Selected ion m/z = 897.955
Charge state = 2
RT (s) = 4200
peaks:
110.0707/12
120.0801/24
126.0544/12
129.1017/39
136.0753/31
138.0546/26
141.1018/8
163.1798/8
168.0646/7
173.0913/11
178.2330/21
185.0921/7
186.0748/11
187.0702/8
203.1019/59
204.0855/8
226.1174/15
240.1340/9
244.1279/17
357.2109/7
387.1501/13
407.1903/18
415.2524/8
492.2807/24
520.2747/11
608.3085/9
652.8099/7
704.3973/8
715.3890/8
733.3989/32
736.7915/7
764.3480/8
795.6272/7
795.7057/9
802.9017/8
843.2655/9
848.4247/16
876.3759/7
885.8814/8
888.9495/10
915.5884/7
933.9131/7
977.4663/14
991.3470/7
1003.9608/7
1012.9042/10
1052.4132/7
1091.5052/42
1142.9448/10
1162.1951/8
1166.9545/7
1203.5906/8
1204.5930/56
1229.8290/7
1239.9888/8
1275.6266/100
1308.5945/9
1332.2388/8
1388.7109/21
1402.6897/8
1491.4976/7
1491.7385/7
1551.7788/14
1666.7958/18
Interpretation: KDYIALNEDLRSWTA
Conf.: tentative, 50%
Alternative assignments: KDYLALNEDLRSWTA (tentative, 50%)
The sequence fits with Ile and with Leu.
Precursor neutral mass: 1793.895 Da
Fragment matches (first sequence): {"1275.6266": "y11", "1204.5930": "y10", "1091.5052": "y9", "733.3989": "y6", "136.0753": "immonium Y", "492.2807": "a4", "1388.7109": "y12", "1666.7958": "y14", "407.1903": "b3", "244.1279": "b2", "848.4247": "y7", "226.1174": "b2-H2O", "1551.7788": "y13", "977.4663": "y8", "520.2747": "b4", "173.0913": "y2-H2O", "888.9495": "prec-H2O++", "802.9017": "b13++", "715.3890": "y6-H2O", "704.3973": "b6"}

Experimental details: organism=Homo sapiens. Sample conditions: material: tumor tissue; clinical group: clear cell renal cell carcinoma; extract: HLA class II peptides (Tü39 and L243 immunoprecipitation). Prep note: protease digestion skipped. Acquisition details: instrument LTQ Orbitrap, fragmentation HCD.